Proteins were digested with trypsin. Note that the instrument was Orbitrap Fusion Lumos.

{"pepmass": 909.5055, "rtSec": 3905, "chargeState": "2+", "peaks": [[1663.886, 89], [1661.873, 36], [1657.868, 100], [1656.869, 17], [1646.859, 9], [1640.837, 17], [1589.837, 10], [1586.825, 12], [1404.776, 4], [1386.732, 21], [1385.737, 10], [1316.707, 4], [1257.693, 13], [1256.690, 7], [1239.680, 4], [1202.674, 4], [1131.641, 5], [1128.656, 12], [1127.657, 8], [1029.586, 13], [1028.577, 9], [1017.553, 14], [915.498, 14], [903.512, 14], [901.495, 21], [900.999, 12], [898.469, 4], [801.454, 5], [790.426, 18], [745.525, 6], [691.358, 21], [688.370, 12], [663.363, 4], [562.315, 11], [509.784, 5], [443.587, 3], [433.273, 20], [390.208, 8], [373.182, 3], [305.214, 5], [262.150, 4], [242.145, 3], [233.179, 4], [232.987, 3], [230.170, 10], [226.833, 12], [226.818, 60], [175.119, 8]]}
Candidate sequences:
  (tmtpro)-QEEVINIANIQSR, probability 99%
Modified residues: a TMTpro tag on the N-terminus | Elemental formula: C71[13C]7H133N21[15N]2O26 | Calculated monoisotopic mass: 1816.9968 Da | Precursor mass error: -0.2 ppm | Explained intensity: 33% | Bonds covered: 10 of 12 | Residues the ladder does not order: A8-I10
Ion assignments:
m/z 691.358: b3
m/z 901.495: parent-NH3^2 13C
m/z 433.273: b1
m/z 790.426: b4
m/z 915.498: y8
m/z 903.512: b5
m/z 1017.553: b6
m/z 900.999: parent-NH3^2
m/z 688.370: y6
m/z 562.315: b2
m/z 1385.737: y12
m/z 1028.577: y9
m/z 1127.657: y10
m/z 390.208: y3
m/z 175.119: y1
m/z 1256.690: y11
m/z 305.214: intact tag
m/z 801.454: y7
m/z 1239.680: y11-NH3
m/z 262.150: y2
m/z 898.469: y8-NH3
m/z 663.363: a3
m/z 373.182: y3-NH3